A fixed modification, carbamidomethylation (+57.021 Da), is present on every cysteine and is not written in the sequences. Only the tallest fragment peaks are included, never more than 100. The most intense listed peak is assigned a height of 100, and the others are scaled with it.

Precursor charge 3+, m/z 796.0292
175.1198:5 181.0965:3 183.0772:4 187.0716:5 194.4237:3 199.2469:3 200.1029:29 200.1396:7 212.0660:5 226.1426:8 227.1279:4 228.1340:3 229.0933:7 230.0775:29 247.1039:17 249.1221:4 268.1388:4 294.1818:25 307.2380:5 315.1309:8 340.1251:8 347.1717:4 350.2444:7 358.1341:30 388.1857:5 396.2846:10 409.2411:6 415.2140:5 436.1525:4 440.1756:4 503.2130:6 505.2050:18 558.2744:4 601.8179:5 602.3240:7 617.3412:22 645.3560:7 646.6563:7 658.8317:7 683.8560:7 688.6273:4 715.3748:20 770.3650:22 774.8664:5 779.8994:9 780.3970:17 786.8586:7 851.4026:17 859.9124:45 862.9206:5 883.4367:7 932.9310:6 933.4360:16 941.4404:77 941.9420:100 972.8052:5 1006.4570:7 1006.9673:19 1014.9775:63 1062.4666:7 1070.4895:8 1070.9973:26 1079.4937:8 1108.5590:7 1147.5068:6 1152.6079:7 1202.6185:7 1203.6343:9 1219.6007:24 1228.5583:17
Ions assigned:
| m/z | ion |
|---|---|
| 415.2140 | y3 +HMK |
| 770.3650 | y7 |
| 1202.6185 | y10 +YRL |
| 601.8179 | y10 2+ |
| 658.8317 | y11 2+ +N |
| 715.3748 | y12 2+ +L |
| 779.8994 | y13 2+ +E |
| 859.9124 | y14 2+ +C |
| 941.4404 | y15 2+ +Y |
| 1014.9775 | y16 2+ +F |
| 230.0775 | b2 +[Carbamyl]-DA |
| 358.1341 | b3 +Q |
| 505.2050 | b4 +F |
| 851.4026 | y14-NH3 2+ |
| 932.9310 | y15-NH3 2+ |
| 1006.4570 | y16-NH3 2+ |
| 1070.4895 | y17-NH3 2+ |
| 212.0660 | b2-H2O |
| 340.1251 | b3-H2O |
| 200.1029 | AQ internal |
| 200.1396 | LN-CO internal |
| 228.1340 | LN internal |
| 347.1717 | AQF internal |
| 440.1756 | GNHM internal |
| 602.3240 | y10 2+ isotope |
| 780.3970 | y13 2+ isotope |
| 941.9420 | y15 2+ isotope |
Best match: [Carbamyl]-DAQFYCELNYRLPSGNHMK
How sure: 99%
PTMs: carbamylation on the N-terminus
Calculated monoisotopic mass: 2385.0630 Da
Precursor mass error: +1.1 ppm
Matched intensity: 60%
Organism: Homo sapiens
Order not shown by the fragments: D1-A2, Y10-L12, P13-N16, H17-K19

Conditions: This one is from Homo sapiens. Sample conditions: strain: U2OS; treatment: hydroxyurea; time: 24 h; extract: His10-SUMO-2 conjugate purification (denaturing). Proteolysis: trypsin. Peptides were fragmented with HCD.